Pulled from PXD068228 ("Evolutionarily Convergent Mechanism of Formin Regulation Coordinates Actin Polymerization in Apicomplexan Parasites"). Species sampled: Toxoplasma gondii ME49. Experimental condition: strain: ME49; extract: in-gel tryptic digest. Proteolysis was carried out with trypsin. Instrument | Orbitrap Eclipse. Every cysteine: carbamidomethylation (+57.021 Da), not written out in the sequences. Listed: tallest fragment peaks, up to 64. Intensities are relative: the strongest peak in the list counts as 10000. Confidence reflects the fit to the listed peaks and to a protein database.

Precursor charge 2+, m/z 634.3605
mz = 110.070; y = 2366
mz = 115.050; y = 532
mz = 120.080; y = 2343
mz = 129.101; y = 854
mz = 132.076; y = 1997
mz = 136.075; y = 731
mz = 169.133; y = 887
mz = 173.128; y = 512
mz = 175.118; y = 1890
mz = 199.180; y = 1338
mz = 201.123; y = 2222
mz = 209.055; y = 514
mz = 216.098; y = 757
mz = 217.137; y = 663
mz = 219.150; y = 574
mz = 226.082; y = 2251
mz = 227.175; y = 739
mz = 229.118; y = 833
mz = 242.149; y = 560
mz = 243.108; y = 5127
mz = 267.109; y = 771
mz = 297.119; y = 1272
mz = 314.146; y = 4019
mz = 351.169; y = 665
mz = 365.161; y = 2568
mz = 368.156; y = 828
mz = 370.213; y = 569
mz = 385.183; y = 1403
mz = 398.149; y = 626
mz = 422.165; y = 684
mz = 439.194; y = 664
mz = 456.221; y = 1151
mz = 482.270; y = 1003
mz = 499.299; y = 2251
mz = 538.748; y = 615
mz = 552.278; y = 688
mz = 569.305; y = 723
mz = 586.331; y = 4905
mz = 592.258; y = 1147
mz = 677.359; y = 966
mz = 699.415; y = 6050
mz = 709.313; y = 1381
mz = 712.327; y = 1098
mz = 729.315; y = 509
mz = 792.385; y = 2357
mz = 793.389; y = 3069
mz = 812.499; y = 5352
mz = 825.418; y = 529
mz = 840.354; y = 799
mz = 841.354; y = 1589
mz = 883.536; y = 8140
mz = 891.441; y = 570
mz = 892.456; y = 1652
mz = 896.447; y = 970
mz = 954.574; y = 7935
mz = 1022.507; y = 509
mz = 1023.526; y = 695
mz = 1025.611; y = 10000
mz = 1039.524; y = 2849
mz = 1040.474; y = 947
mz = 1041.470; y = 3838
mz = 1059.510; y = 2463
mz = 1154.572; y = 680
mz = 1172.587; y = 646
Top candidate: NQAAALLSPQVR (confidence 99%)
Monoisotopic mass: 1266.7044 Da
Precursor error: +1.6 ppm
Backbone bonds with an ion: 8 of 11
From protein: Uncharacterized protein (TGME49_235420, S8GE84)
Location: 284-295
Protein's organism: Toxoplasma gondii
Observed mass: 1266.706 Da
Stretches of unproven order: N1-Q2, P9-V11
Annotation: 175.118 y1, 499.299 y4, 586.331 y5, 699.415 y6, 812.499 y7, 883.536 y8, 954.574 y9, 1025.611 y10, 243.108 b2, 314.146 b3, 385.183 b4, 456.221 b5, 569.305 b6, 482.270 y4-NH3, 226.082 b2-NH3, 297.119 b3-NH3, 368.156 b4-NH3, 439.194 b5-NH3, 552.278 b6-NH3, 173.128 LS-CO internal, 199.180 LL-CO internal, 201.123 LS internal, 227.175 LL internal